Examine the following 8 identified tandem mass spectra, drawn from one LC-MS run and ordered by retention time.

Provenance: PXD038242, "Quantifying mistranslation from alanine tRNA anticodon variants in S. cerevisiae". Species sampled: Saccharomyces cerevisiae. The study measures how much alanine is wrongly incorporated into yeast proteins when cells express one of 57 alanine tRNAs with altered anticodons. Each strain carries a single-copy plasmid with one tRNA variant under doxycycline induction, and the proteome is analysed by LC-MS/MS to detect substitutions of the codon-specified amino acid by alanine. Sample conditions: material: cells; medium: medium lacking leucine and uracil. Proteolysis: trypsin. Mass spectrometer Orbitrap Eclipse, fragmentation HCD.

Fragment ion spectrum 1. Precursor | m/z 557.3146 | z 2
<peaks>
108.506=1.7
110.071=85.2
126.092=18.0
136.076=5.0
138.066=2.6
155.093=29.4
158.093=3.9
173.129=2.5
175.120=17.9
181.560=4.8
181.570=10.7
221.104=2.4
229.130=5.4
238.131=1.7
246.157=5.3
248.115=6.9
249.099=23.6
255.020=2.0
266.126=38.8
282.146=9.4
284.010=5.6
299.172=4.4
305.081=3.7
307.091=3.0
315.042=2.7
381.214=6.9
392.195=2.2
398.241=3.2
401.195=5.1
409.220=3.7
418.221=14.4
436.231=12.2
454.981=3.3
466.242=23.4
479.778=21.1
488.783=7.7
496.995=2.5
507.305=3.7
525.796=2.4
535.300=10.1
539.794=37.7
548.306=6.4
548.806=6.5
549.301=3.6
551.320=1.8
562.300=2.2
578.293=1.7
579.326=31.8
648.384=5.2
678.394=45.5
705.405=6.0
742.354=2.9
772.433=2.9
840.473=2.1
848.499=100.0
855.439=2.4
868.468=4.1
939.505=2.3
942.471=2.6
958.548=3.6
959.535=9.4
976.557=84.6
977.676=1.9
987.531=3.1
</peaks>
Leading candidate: HQK[Acetyl]VLGYAR (secure, 99%)
Calculated mass: 1112.6091 Da; Neutral mass: 1112.615 Da; Order not fixed by the main ion series: none
Annotated peaks: 110.07 -> imm. H; 126.09 -> imm. K(ac)-NH3; 136.08 -> imm. Y; 158.09 -> y1-NH3; 175.12 -> y1; 229.13 -> y2-NH3; 238.13 -> a2; 246.16 -> y2; 248.12 -> b2-H2O; 249.10 -> b2-NH3; 266.13 -> b2; 299.17 -> internal QK[Acetyl]; 392.20 -> y3-NH3; 398.24 -> internal QK[Acetyl]V; 409.22 -> y3; 418.22 -> b3-H2O; 436.23 -> b3; 466.24 -> y4; 488.78 -> y8^2+; 507.31 -> a4; 535.30 -> b4; 548.31 -> prec-H2O^2+; 548.81 -> prec-H2O^2+ M+1; 562.30 -> y5-NH3; 579.33 -> y5; 648.38 -> b5; 678.39 -> y6; 705.41 -> b6; 840.47 -> a7; 848.50 -> y7; 868.47 -> b7; 939.51 -> b8; 959.54 -> y8-NH3; 976.56 -> y8

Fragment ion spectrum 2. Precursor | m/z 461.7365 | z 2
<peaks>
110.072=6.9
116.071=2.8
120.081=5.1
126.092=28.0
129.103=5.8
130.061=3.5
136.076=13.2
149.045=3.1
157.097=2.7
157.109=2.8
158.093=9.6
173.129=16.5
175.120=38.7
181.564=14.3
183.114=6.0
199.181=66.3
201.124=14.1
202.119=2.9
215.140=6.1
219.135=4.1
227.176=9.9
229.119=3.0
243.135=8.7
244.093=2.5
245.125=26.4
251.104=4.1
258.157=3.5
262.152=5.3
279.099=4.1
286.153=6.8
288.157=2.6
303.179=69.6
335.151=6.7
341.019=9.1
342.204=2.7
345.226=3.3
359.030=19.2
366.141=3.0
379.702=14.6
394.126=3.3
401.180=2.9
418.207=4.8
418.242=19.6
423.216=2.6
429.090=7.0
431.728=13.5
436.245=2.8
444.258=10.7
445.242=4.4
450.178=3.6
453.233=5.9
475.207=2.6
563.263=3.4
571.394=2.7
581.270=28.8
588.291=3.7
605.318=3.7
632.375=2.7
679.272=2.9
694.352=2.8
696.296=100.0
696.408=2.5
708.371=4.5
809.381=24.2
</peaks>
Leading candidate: LIDYDQR (secure, 99%)
Calculated mass: 921.4556 Da; Neutral mass: 921.458 Da; Order not fixed by the main ion series: none
Annotated peaks: 136.08 -> imm. Y; 157.11 -> y1-H2O; 158.09 -> y1-NH3; 175.12 -> y1; 199.18 -> a2; 201.12 -> internal ID-CO; 227.18 -> b2; 229.12 -> internal ID; 244.09 -> internal DQ; 251.10 -> internal DY-CO; 279.10 -> internal DY; 286.15 -> y2-NH3; 303.18 -> y2; 342.20 -> b3; 394.13 -> internal DYD; 401.18 -> y3-NH3; 418.21 -> y3; 563.26 -> y4-H2O; 581.27 -> y4; 679.27 -> y5-NH3; 696.30 -> y5; 809.38 -> y6

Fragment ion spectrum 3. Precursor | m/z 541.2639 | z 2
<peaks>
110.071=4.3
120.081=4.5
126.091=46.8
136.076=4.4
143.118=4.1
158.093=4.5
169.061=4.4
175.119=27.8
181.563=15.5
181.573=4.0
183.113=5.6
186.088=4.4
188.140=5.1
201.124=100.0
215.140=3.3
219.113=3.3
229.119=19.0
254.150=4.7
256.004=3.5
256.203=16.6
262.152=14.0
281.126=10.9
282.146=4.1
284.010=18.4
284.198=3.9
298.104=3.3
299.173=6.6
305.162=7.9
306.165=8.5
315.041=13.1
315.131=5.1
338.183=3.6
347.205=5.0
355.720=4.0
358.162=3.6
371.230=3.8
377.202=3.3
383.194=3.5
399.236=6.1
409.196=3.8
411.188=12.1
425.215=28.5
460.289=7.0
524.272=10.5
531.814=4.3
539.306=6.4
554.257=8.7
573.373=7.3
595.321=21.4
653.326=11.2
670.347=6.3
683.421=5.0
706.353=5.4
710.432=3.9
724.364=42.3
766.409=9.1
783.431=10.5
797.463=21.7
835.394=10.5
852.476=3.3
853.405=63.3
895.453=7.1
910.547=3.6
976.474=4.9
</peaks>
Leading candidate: DLEEK[Acetyl]YSR (secure, 99%)
Calculated mass: 1080.5088 Da; Neutral mass: 1080.513 Da; Order not fixed by the main ion series: D1-L2
Annotated peaks: 126.09 -> imm. K(ac)-NH3; 136.08 -> imm. Y; 143.12 -> imm. K(ac); 158.09 -> y1-NH3; 175.12 -> y1; 201.12 -> a2; 229.12 -> b2; 262.15 -> y2; 358.16 -> b3; 425.22 -> y3; 595.32 -> y4; 706.35 -> y5-H2O; 724.36 -> y5; 835.39 -> y6-H2O; 853.41 -> y6

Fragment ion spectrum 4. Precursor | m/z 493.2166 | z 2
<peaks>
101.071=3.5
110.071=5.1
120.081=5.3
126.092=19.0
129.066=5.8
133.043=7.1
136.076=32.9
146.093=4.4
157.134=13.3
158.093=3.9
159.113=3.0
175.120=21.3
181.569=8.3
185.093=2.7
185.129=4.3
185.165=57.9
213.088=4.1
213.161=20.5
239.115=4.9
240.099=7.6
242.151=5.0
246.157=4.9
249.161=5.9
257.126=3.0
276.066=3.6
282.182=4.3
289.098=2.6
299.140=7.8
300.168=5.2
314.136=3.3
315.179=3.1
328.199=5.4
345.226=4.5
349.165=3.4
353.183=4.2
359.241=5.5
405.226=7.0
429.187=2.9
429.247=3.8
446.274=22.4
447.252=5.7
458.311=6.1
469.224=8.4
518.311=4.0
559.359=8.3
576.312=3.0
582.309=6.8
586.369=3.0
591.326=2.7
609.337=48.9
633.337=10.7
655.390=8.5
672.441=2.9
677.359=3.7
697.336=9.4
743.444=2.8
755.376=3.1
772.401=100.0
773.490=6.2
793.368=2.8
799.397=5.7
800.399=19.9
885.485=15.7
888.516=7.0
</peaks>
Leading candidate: AGC[Carbamidomethyl]DIFM[Oxidation]R (probable, 90%)
Calculated mass: 984.4157 Da; Neutral mass: 984.419 Da; Order not fixed by the main ion series: A1-G2, F6-M7
Annotated peaks: 101.07 -> a2; 120.08 -> imm. F; 129.07 -> b2; 133.04 -> imm. C(cam); 158.09 -> y1-NH3; 175.12 -> y1; 289.10 -> b3; 405.23 -> y3-CH4SO; 429.19 -> y6^2+; 469.22 -> y3; 518.31 -> y4-CH4SO; 582.31 -> y4; 633.34 -> y5-CH4SO; 697.34 -> y5; 793.37 -> y6-CH4SO

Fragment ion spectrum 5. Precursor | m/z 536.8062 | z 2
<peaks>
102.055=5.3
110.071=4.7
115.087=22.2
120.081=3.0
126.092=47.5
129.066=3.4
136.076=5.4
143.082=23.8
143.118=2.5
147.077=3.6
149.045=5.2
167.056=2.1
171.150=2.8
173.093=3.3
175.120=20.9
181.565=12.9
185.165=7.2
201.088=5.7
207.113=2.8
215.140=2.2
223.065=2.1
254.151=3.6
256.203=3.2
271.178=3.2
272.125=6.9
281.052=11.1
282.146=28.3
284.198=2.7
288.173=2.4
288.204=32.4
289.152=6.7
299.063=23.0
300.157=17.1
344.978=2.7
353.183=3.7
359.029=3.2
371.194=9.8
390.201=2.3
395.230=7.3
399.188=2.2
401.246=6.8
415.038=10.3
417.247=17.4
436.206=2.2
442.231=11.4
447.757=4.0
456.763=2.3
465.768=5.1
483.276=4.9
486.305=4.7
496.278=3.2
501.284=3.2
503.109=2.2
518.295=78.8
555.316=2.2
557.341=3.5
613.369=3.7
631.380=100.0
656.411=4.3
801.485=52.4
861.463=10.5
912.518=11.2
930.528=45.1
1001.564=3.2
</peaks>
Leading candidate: AAEK[Acetyl]LTEIR (secure, 99%)
Calculated mass: 1071.5924 Da; Neutral mass: 1071.598 Da; Order not fixed by the main ion series: none
Annotated peaks: 102.06 -> imm. E; 115.09 -> a2; 126.09 -> imm. K(ac)-NH3; 143.08 -> b2; 143.12 -> imm. K(ac); 173.09 -> internal AE-CO; 175.12 -> y1; 201.09 -> internal AE; 215.14 -> internal LT; 256.20 -> internal K[Acetyl]L-CO; 271.18 -> y2-NH3; 272.13 -> b3; 282.15 -> internal EK[Acetyl]-H2O; 284.20 -> internal K[Acetyl]L; 288.20 -> y2; 300.16 -> internal EK[Acetyl]; 353.18 -> internal AEK[Acetyl]-H2O; 371.19 -> internal AEK[Acetyl]; 401.25 -> y6^2+; 417.25 -> y3; 442.23 -> b4; 456.76 -> y7-H2O^2+; 465.77 -> y7^2+; 501.28 -> y8^2+; 518.30 -> y4; 555.32 -> b5; 613.37 -> y5-H2O; 631.38 -> y5; 801.49 -> y6; 912.52 -> y7-H2O; 930.53 -> y7; 1001.56 -> y8

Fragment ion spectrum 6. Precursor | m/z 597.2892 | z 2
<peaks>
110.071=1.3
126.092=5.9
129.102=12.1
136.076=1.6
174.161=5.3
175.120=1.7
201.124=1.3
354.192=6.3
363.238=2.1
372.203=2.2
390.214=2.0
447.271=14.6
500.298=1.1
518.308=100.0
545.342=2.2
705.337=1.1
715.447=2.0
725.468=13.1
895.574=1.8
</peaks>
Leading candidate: DIM[Oxidation]IMK[Acetyl]DNR (probable, 85%)
Calculated mass: 1192.5580 Da; Neutral mass: 1192.564 Da; Order not fixed by the main ion series: D1-I4, M5-N8
Annotated peaks: 126.09 -> imm. K(ac)-NH3; 175.12 -> y1; 201.12 -> a2; 705.34 -> y5

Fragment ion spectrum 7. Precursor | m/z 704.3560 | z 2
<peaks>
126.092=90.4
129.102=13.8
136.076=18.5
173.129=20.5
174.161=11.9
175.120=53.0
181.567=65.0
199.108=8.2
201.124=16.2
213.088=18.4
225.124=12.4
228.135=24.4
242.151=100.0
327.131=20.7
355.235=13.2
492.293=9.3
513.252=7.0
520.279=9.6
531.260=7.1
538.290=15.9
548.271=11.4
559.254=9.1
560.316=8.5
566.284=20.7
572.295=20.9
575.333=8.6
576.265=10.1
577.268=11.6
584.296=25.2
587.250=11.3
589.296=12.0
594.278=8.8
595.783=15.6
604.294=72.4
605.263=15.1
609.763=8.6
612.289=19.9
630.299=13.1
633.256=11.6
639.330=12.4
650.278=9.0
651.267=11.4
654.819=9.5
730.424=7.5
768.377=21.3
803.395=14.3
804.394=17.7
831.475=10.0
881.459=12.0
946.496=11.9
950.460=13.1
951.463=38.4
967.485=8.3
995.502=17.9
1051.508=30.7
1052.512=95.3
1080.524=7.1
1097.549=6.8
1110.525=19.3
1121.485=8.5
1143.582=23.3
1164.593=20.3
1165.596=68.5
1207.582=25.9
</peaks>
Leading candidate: VTPDNLEM[Oxidation]FK[Acetyl]R (secure, 99%)
Calculated mass: 1406.6864 Da; Neutral mass: 1406.697 Da; Order not fixed by the main ion series: F9-K10
Annotated peaks: 126.09 -> imm. K(ac)-NH3; 173.13 -> a2; 175.12 -> y1; 201.12 -> b2; 327.13 -> internal PDN; 492.29 -> y3; 572.30 -> y9-CH4SO^2+; 575.33 -> y4-CH4SO; 595.78 -> y9-NH3^2+; 604.29 -> y9^2+; 639.33 -> y4; 654.82 -> y10^2+; 768.38 -> y5; 881.46 -> y6; 995.50 -> y7; 1110.53 -> y8; 1143.58 -> y9-CH4SO; 1207.58 -> y9

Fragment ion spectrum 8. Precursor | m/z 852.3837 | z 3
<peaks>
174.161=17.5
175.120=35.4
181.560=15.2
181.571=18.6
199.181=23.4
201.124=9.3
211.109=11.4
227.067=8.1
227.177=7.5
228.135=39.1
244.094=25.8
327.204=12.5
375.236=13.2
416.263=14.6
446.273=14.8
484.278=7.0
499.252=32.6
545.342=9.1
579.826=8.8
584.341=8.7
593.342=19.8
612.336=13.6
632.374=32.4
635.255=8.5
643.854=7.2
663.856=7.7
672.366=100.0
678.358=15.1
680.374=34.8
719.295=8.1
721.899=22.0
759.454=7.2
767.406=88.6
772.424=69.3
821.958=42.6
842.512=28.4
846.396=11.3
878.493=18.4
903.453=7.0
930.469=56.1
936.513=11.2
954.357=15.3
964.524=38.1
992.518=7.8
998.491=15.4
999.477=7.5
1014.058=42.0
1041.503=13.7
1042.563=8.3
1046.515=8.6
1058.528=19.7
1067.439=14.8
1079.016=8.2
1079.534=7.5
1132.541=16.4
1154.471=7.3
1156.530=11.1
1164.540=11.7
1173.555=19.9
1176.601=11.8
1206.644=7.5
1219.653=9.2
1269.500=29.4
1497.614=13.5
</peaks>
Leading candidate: DQQDAGHSDISDLDQYSSFTK[Acetyl]R (secure, 99%)
Calculated mass: 2554.1208 Da; Neutral mass: 2554.129 Da; Order not fixed by the main ion series: D1-Q2, Q3-D9, T20-K21
Annotated peaks: 175.12 -> y1; 227.07 -> b2-NH3; 244.09 -> b2; 446.27 -> y3; 593.34 -> y4; 635.26 -> b12^2+; 680.37 -> y5; 767.41 -> y6; 930.47 -> y7; 954.36 -> b9; 1041.50 -> y8-NH3; 1058.53 -> y8; 1067.44 -> b10; 1154.47 -> b11; 1156.53 -> y20^2+; 1173.56 -> y9; 1269.50 -> b12; 1497.61 -> b14